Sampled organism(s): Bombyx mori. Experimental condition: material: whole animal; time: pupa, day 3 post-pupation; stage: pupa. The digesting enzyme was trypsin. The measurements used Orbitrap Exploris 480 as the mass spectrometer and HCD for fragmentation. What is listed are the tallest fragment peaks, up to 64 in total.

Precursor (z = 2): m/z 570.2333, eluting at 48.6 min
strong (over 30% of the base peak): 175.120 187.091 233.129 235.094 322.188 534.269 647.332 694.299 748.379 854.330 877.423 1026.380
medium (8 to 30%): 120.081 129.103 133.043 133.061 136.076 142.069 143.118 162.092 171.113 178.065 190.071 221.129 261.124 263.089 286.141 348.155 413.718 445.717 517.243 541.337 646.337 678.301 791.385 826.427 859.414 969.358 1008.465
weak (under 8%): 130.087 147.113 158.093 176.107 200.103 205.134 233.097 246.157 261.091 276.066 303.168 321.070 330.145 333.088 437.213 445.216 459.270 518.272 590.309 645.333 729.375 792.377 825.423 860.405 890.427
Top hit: LGDC[Carbamidomethyl]C[Carbamidomethyl]PDFR (99%)
Mods: carbamidomethylation on C4 and carbamidomethylation on C5
Molecular formula: C46H70N14O16S2
Mass error: -1.3 ppm
Explained intensity: 41%
Bonds covered: 8 of 8
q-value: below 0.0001
Organism: Bombyx mori
Observed mass: 1138.452 Da
Residues the ladder does not order: none
What each peak is:
* 322.188 = y2
* 1026.380 = y8
* 534.269 = y4
* 854.330 = y6
* 694.299 = y5
* 175.120 = y1
* 969.358 = y7
* 133.043 = imm. C(cam)
* 171.113 = b2
* 286.141 = b3
* 120.081 = imm. F
* 143.118 = a2
* 517.243 = y4-17
* 333.088 = internal-GDC[Carbamidomethyl]
* 158.093 = y1-17
* 437.213 = y3
Likely also present: MMETGMNVAR (2+), giving y2 246.157, b2 263.089, y4 459.270, y5 590.309, y6 647.332, y7 748.379, y8 877.423, y9 1008.465